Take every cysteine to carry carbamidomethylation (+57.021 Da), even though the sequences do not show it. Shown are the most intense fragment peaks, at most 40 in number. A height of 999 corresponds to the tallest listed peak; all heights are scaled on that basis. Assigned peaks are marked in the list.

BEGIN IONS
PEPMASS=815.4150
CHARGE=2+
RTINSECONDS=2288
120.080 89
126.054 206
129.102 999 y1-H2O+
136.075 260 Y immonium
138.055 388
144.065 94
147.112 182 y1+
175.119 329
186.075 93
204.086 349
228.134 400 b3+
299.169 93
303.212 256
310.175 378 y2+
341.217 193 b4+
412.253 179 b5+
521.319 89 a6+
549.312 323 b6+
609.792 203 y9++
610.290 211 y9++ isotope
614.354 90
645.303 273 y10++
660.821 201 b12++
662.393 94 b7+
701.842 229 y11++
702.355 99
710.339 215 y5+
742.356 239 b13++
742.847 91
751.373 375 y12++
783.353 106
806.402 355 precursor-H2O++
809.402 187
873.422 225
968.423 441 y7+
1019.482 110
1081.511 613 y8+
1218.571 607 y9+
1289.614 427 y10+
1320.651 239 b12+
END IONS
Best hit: AGVLAHLEEERDYK [0.99]
Calculated mass: 1628.8158 Da
Precursor mass error: -0.2 ppm
Intensity explained: 73%
Bond coverage: 9 of 13
Order not fixed by the main ion series: A1-G2, E10-D12

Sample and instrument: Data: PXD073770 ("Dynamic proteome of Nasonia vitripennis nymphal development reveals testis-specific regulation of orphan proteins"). Origin (species): Nasonia vitripennis. Digested with trypsin. Source instrument: Q Exactive HF.